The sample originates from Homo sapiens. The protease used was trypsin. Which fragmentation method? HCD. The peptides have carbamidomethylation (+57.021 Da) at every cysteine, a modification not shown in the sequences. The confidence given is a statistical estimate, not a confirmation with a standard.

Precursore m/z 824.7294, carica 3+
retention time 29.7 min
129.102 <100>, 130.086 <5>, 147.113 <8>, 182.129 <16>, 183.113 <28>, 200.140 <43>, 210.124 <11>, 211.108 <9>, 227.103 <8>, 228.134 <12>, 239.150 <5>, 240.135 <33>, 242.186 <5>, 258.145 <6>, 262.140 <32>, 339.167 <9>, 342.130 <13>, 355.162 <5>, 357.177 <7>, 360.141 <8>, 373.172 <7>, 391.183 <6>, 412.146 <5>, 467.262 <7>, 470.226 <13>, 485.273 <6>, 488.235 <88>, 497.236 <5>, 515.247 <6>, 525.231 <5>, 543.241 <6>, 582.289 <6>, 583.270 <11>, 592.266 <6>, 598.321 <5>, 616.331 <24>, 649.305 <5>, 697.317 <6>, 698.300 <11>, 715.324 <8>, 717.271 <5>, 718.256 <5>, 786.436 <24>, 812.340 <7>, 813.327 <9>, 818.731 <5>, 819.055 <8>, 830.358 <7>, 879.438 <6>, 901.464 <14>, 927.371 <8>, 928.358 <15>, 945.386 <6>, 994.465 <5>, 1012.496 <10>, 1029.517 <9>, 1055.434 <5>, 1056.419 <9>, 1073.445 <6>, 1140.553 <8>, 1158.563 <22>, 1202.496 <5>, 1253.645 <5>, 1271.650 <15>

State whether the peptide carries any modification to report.
Yes. What should be reported: deamidation on N5.

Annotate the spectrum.
147.113	y1+ +K
262.140	y2+ +D
391.183	y3+ +E
488.235	y4+ +P
616.331	y5+ +K
786.436	y7+ +GI
901.464	y8+ +D
1029.517	y9+ +Q
1158.563	y10+ +E
1271.650	y11+ +I
879.438	y15++
994.465	y17++ +N(+0.98)D
228.134	b2+ +QV
357.177	b3+ +E
485.273	b4+ +K
715.324	b6+ +N(+0.98)D
830.358	b7+ +D
945.386	b8+ +D
1073.445	b9+ +Q
129.102	y1-H2O+
130.086	y1-NH3+
373.172	y3-H2O+
470.226	y4-H2O+
598.321	y5-H2O+
1012.496	y9-NH3+
1140.553	y10-H2O+
1253.645	y11-H2O+
210.124	b2-H2O+
211.108	b2-NH3+
339.167	b3-H2O+
467.262	b4-H2O+
582.289	b5-H2O+
583.270	b5-NH3+
697.317	b6-H2O+
698.300	b6-NH3+
812.340	b7-H2O+
813.327	b7-NH3+
927.371	b8-H2O+
928.358	b8-NH3+
1055.434	b9-H2O+
1056.419	b9-NH3+
592.266	b10-H2O++
649.305	b11-NH3++
200.140	a2+
818.731	parent-H2O+++
819.055	parent-NH3+++
227.103	internal PE
240.135	internal EK-H2O
242.186	internal KI
258.145	internal EK
342.130	internal PED

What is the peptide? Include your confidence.
QVEKN(+0.98)DDDQKIEQDGIKPEDK - almost certain

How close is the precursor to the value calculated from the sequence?
The theoretical m/z is 824.7294, which gives an error of 0.0 ppm.

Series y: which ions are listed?
y1, y2, y3, y4, y5, y7, y8, y9, y10, y11, y15 and y17.

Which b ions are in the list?
b2, b3, b4, b6, b7, b8 and b9.